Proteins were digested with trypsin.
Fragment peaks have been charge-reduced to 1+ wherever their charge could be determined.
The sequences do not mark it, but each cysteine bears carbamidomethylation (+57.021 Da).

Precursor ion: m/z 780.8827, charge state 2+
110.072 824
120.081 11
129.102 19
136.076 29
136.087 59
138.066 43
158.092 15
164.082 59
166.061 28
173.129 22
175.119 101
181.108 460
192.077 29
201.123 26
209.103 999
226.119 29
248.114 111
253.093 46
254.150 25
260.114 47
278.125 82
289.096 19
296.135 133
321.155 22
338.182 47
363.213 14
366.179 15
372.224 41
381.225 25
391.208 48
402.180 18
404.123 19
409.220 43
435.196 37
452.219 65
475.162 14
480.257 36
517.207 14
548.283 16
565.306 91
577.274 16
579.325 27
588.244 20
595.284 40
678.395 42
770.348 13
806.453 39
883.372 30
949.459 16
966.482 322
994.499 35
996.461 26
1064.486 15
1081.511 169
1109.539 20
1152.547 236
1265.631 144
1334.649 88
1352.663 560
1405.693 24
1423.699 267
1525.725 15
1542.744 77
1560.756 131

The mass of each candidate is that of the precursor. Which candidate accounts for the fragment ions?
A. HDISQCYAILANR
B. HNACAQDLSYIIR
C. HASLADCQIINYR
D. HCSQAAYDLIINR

Which one? C, HASLADCQIINYR. b and y ion matches: 4 for A, 2 for B, 19 for C and 3 for D.

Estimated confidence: 99%
Peak labels: 175.12 [y1 +R] | 338.18 [y2 +Y] | 565.31 [y4 +IN] | 678.40 [y5 +I] | 806.45 [y6 +Q] | 966.48 [y7 +C] | 1081.51 [y8 +D] | 1152.55 [y9 +A] | 1265.63 [y10 +L] | 1352.66 [y11 +S] | 1423.70 [y12 +A] | 209.10 [b2 +HA] | 296.14 [b3 +S] | 409.22 [b4 +L] | 480.26 [b5 +A] | 595.28 [b6 +D] | 883.37 [b8 +CQ] | 996.46 [b9 +I] | 1109.54 [b10 +I] | 158.09 [y1-NH3] | 321.16 [y2-NH3] | 435.20 [y3-NH3] | 548.28 [y4-NH3] | 949.46 [y7-NH3] | 1064.49 [y8-NH3] | 1334.65 [y11-H2O] | 1405.69 [y12-H2O] | 278.13 [b3-H2O] | 391.21 [b4-H2O] | 577.27 [b6-H2O] | 181.11 [a2] | 381.23 [a4] | 1560.76 [parent] | 173.13 [internal SL-CO] | 201.12 [internal SL] | 289.10 [internal CQ] | 402.18 [internal CQI] | 404.12 [internal DCQ] | 475.16 [internal ADCQ] | 517.21 [internal DCQI] | 110.07 [Imm-H] | 136.08 [Imm-Y]